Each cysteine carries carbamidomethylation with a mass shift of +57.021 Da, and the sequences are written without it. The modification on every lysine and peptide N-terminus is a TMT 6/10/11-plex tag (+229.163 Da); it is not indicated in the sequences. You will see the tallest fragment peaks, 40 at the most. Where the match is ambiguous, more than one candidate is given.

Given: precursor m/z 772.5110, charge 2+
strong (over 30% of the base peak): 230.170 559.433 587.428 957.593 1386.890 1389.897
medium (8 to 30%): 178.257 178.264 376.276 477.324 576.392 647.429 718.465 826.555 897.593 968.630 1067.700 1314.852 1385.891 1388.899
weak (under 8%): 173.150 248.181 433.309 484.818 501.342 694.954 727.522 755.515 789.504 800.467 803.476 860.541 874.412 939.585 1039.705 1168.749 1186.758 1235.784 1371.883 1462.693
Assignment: KPAAAAVTK
Confidence in the match: 0.99
Elemental formula: C62[13C]12H129N14[15N]3O17
Calculated mass: 1543.0066 Da
Mass error: +0.5 ppm
Share of listed intensity explained: 67%
Cleavages seen: 8 of 8
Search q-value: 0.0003
Measured neutral mass: 1543.007 Da
Peak identities: 376.276 y1, 477.324 y2, 576.392 y3, 647.429 y4, 718.465 y5, 789.504 y6, 860.541 y7, 957.593 y8, 587.428 b1, 755.515 b3, 826.555 b4, 897.593 b5, 968.630 b6, 484.818 b6^2, 1067.700 b7, 1168.749 b8, 939.585 y8-18, 559.433 a1, 727.522 a3, 1039.705 a7, 230.170 whole tag

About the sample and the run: organism=Cricetulus griseus. Conditions of this sample: tmt channels: CHO-K1-IgG cells, CHL-YN-IgG cells, lung tissue (triplicates); fraction: 23. The protein sample was treated with trypsin for digestion. Acquisition: HCD on Orbitrap Fusion Lumos.